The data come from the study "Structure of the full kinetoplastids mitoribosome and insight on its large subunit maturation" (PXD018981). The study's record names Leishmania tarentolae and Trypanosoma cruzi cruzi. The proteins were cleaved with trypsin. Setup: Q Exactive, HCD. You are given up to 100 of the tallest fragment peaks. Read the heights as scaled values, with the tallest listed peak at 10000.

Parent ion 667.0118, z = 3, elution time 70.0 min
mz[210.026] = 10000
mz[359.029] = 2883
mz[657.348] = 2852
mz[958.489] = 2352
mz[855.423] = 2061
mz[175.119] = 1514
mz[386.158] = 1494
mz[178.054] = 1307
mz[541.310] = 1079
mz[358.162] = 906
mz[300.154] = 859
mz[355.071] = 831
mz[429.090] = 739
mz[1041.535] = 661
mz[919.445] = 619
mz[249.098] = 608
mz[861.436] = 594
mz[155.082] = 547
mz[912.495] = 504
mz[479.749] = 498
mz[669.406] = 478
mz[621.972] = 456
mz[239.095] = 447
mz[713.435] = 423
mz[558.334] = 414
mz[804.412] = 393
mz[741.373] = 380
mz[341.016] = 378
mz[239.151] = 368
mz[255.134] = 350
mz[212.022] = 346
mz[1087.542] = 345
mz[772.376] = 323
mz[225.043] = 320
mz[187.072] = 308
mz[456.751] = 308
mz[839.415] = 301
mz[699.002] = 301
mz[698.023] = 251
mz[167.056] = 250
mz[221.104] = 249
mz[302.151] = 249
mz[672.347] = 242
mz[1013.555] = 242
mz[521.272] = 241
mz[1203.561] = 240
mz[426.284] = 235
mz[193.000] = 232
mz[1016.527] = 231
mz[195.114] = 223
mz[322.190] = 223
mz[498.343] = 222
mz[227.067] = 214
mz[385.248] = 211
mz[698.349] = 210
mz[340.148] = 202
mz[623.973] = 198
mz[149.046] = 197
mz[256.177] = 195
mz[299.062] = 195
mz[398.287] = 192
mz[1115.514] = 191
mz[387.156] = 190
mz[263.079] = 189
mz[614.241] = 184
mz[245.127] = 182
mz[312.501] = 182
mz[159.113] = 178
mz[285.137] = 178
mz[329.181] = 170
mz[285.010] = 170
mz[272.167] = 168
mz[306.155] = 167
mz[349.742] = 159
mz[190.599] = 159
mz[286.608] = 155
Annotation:
- 175.12: y1
- 322.19: y2
- 657.35: y5
- 329.18: y5++
- 804.41: y6
- 861.44: y7
- 958.49: y8
- 479.75: y8++
- 1087.54: y9
- 256.18: b2
- 426.28: b4
- 541.31: b5
- 669.41: b6
- 912.50: b8
- 456.75: b8++
- 1041.54: b9
- 521.27: b9++
- 839.42: b15++
- 239.15: b2-NH3
- 398.29: a4
- 302.15: int(PGF)
Possible peptides:
* VRVADKQDEPGFPTHFR	99%
PTMs: none; Calculated mass: 1998.0072 Da; Precursor error: +3.2 ppm; Explained intensity: 29%; Bonds covered: 11 of 16; Protein match: Uncharacterized protein (LtaPh_3634700, A0A640KUV3); Location: 86-102; Order not fixed by the main ion series: V1-R2, V3-A4, Q7-D8, P13-H15